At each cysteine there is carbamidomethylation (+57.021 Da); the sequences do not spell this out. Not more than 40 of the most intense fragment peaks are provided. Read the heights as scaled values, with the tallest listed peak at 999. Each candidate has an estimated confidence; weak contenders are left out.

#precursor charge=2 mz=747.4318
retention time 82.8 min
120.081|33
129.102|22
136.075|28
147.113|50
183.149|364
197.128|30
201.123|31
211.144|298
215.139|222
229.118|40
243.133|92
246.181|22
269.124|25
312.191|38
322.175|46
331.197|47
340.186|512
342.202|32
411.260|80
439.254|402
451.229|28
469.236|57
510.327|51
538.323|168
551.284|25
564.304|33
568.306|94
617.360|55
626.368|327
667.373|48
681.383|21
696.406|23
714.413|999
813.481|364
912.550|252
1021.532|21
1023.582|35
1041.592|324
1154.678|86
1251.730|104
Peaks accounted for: {"y1": 147.113, "y2": 246.181, "y6": 617.360, "y7": 714.413, "y8": 813.481, "y9": 912.550, "y10": 1041.592, "y11": 1154.678, "y12": 1251.730, "y12++": 626.368, "b2": 243.133, "b3": 340.186, "b6": 681.383, "y1-H2O": 129.102, "y7-H2O": 696.406, "y10-H2O": 1023.582, "b3-H2O": 322.175, "b5-H2O": 564.304, "a2": 215.139, "a3": 312.191, "internal-IP-CO": 183.149, "internal-VP": 197.128, "internal-SL": 201.123, "internal-IP": 211.144, "internal-EV": 229.118, "internal-PGN": 269.124, "internal-LEV": 342.202, "internal-PLEV": 439.254, "internal-PLEVV": 538.323, "internal-PGNSLV": 568.306}
Possible sequences: {"EIPLEVVPGNSLVK": "firm, 99%"}
Stretches of unproven order: E1-I2, G9-L12

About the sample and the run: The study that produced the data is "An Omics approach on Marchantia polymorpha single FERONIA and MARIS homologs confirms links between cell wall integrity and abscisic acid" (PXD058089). Biological source: Marchantia polymorpha. Sample conditions: run type: fraction series; material: thallus with rhizoids; pooled conditions: Tak-1, Tak-2, Mpfer-1, Mpmri-1; extract: strong cation exchange fractionation; fraction: SCX fraction 5. The digestion used trypsin. For these measurements the instrument was Q Exactive Plus and fragmentation was done by HCD.